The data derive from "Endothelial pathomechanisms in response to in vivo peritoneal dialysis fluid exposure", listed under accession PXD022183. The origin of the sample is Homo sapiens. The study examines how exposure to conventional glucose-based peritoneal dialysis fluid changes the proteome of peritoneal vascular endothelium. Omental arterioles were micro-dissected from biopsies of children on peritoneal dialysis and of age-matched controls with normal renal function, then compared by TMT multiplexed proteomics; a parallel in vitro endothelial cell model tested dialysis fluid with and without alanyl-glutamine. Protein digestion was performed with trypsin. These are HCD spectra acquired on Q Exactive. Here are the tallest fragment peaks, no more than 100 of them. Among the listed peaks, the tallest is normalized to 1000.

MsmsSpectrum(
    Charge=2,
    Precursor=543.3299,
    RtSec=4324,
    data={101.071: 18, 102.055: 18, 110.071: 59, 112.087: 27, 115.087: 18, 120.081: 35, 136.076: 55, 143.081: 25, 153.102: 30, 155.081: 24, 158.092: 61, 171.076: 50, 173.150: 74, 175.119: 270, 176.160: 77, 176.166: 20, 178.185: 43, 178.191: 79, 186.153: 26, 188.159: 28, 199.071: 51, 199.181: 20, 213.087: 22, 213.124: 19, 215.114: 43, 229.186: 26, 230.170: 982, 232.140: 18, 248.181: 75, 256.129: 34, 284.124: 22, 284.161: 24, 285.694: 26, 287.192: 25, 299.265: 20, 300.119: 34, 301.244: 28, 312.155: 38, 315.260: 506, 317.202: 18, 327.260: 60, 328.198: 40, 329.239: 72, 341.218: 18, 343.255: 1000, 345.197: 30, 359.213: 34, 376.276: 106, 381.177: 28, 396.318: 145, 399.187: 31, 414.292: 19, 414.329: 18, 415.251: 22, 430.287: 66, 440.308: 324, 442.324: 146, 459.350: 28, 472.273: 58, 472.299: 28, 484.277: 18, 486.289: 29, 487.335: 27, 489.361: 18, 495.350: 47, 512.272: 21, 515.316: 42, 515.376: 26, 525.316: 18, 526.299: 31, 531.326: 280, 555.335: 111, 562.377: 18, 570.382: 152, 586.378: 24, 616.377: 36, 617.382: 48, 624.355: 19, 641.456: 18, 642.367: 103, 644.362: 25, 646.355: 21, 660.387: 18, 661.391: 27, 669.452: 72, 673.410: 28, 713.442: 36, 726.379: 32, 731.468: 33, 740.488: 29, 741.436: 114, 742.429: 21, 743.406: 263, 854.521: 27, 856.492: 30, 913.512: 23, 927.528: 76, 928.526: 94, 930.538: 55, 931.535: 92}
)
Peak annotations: 175.119 [y1 +R] | 232.140 [y2 +G] | 531.326 [y5 +SVL] | 646.355 [y6 +N[Deamidated]] | 743.406 [y7 +P] | 343.255 [b1 +[TMT6plex]-L] | 440.308 [b2 +P] | 555.335 [b3 +N[Deamidated]] | 642.367 [b4 +S] | 741.436 [b5 +V] | 854.521 [b6 +L] | 158.092 [y1-17] | 215.114 [y2-17] | 328.198 [y3-17] | 726.379 [y7-17] | 624.355 [b4-18] | 315.260 [a1] | 713.442 [a5] | 213.087 [int PN[Deamidated]] | 300.119 [int PN[Deamidated]S] | 399.187 [int PN[Deamidated]SV] | 512.272 [int PN[Deamidated]SVL] | 112.087 [immonium R-17] | 230.170 [intact tag]
Best hit: [TMT6plex]-LPN[Deamidated]SVLGR
Certainty: firm, 99%
Theoretical neutral mass: 1084.6443 Da | Intensity explained: 58% | Cleavages seen: 7 of 7 | Taxon: Homo sapiens | Order not shown by the fragments: none